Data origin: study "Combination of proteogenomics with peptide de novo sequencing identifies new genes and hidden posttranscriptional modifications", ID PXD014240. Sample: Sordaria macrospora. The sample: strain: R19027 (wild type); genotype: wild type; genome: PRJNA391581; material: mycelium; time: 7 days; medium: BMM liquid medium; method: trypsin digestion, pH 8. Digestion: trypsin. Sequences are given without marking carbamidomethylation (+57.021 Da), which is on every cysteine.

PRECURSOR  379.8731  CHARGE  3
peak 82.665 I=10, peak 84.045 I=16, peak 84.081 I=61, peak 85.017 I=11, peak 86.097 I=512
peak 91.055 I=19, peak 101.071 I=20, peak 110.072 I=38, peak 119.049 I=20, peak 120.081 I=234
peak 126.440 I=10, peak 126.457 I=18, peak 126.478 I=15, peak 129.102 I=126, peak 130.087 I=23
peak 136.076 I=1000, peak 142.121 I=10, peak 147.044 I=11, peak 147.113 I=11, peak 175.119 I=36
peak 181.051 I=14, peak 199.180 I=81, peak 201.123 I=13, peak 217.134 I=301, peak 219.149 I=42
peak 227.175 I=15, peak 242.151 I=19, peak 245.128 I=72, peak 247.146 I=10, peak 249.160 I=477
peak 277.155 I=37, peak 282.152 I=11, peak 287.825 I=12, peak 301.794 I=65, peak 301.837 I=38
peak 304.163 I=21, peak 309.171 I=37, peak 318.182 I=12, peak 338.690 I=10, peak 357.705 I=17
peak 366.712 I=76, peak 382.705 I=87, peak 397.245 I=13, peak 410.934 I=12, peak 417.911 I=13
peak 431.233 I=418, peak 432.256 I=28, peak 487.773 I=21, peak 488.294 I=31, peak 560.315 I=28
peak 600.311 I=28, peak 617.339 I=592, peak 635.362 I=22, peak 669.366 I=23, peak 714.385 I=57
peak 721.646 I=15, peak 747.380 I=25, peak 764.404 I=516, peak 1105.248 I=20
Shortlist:
#1 YLPFGQKRE, almost certain, 99%
PTMs: none
Explained intensity: 82%
Source protein: Thioesterase domain-containing protein (SMACR_03916, A0A8S8ZW03)
Protein positions: 244-252
Species: Sordaria macrospora
Precursor neutral mass: 1136.597 Da
Residues the ladder does not order: R8-E9
Assignments: 84.045: immonium E-H2O; 84.081: immonium K-NH3; 86.097: immonium L/I; 101.071: immonium Q; 120.081: immonium F; 136.076: immonium Y; 217.134: int. PF-CO; 245.128: int. PF; 249.160: a2; 277.155: b2; 287.825: y7³⁺; 304.163: y2; 309.171: y5²⁺; 382.705: y6²⁺; 431.233: y7²⁺; 432.256: y3; 487.773: y8²⁺; 560.315: y4; 600.311: y5-NH3; 617.339: y5; 747.380: y6-NH3; 764.404: y6